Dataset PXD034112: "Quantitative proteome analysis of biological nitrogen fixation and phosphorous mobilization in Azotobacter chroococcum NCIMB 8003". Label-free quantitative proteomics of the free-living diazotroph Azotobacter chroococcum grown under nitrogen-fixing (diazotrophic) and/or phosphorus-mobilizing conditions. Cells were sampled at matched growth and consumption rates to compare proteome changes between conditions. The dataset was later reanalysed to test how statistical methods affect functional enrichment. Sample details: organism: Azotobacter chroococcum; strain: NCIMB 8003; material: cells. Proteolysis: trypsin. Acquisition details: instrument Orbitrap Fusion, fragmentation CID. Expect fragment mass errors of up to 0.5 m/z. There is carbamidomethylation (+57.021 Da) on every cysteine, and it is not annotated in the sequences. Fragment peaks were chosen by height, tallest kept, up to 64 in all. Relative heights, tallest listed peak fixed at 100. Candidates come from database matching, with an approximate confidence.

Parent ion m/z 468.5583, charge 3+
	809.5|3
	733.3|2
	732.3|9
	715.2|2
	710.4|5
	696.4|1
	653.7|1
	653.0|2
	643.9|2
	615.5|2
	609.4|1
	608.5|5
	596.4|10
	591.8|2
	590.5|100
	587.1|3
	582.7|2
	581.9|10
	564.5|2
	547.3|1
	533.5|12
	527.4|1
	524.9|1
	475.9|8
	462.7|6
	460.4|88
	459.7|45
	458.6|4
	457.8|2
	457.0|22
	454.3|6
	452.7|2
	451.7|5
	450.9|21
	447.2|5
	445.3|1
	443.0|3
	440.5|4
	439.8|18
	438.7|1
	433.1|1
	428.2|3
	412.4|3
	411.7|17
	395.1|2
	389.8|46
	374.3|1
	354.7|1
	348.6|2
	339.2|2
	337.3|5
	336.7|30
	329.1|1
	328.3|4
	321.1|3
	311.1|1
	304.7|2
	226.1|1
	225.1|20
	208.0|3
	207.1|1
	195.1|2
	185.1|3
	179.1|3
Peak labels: 336.7 y5^2, 475.9 y7^2, 533.5 y8^2, 590.5 y9^2, 439.8 y10^3, 225.1 b2, 454.3 b4, 732.3 b6, 733.3 b6 iso1
Putative peptide: SHNDYDQVNRR
Certainty: almost certain, 99%
Modifications: none
Mass error: +13.7 ppm
Intensity explained: 35%
Bond coverage: 5 of 10
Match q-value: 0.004
Measured neutral mass: 1402.653 Da
Residues the ladder does not order: Y5-D6, Q7-R11